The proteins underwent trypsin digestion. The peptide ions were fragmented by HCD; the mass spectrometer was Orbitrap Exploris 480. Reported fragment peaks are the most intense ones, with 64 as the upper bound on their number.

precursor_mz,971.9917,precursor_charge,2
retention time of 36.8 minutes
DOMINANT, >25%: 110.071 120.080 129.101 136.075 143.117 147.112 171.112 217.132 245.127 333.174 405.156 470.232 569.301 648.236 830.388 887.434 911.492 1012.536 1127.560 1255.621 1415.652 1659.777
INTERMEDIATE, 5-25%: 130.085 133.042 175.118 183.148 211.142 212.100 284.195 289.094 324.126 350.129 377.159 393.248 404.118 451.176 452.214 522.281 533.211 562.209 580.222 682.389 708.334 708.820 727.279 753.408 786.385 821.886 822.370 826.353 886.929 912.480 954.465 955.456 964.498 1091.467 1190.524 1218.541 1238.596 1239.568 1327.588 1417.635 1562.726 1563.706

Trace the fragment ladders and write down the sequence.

The precursor is at m/z 971.9917, its charge is 2+, and its neutral mass is 1941.969 Da.

y series, C-terminal residue first, counted from water plus a proton (19.018):
y1 147.112: +128.094 = K
y 333.174: +186.062 = perhaps W, or A + D, or E + G (order unknown)
y 470.232: +137.058 = H
y 569.301: +99.069 = V
y 682.389: +113.088 = L/I
y 911.492: +229.103 = perhaps Q + T (order unknown)
y 1012.536: +101.044 = T
y 1127.560: +115.024 = D
y 1255.621: +128.061 = Q
y 1415.652: +160.031 = C(+57.02)
y 1562.726: +147.074 = F
y 1659.777: +97.051 = P
Whole peptide (MH+) minus the last y ion: 283.20 = a gap, left open

b ions read from the N-terminal end; the starting point is a proton (1.007):
b2 171.112: +170.105 = perhaps A + V, or G + L/I (order unknown)
b3 284.195: +113.083 = L/I

These singly charged ions give only part of the sequence: [170.105 Da]LPFC(cam)QDT[229.103 Da]LVH[186.062 Da]K. Mass does not tell L from I, so L stands for either.

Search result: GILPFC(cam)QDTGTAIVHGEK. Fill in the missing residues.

170.105 Da is GI, whose residues add up to 170.106.
229.103 Da is GTA, whose residues add up to 229.106.
186.062 Da is GE, whose residues add up to 186.064.
Total: 1941.962 Da calculated, 1941.969 Da from the precursor.

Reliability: almost certain
Explained peaks: y15²⁺ at 830.388, y4 at 470.232, y15 at 1659.777, b2 at 171.112, PF-CO internal at 217.132, y11 at 1127.560, y3 at 333.174, y10 at 1012.536, y5 at 569.301, a2 at 143.117, y13 at 1415.652, y9 at 911.492, y1-H2O at 129.101, PFC(cam) internal at 405.156, PF internal at 245.127, y12 at 1255.621, y16²⁺ 13C at 887.434, y1 at 147.112, immonium H at 110.071, immonium F at 120.080, y16²⁺ at 886.929, y12-NH3 at 1238.596, y14 at 1562.726, y13²⁺ at 708.334, y15-NH3²⁺ at 821.886, y6 at 682.389, b3 at 284.195, PFC(cam)Q internal at 533.211, y1-NH3 at 130.085, immonium C(cam) at 133.042, HGE internal at 324.126, C(cam)QD internal at 404.118, C(cam)Q internal at 289.094, LP-CO internal at 183.148, LP internal at 211.142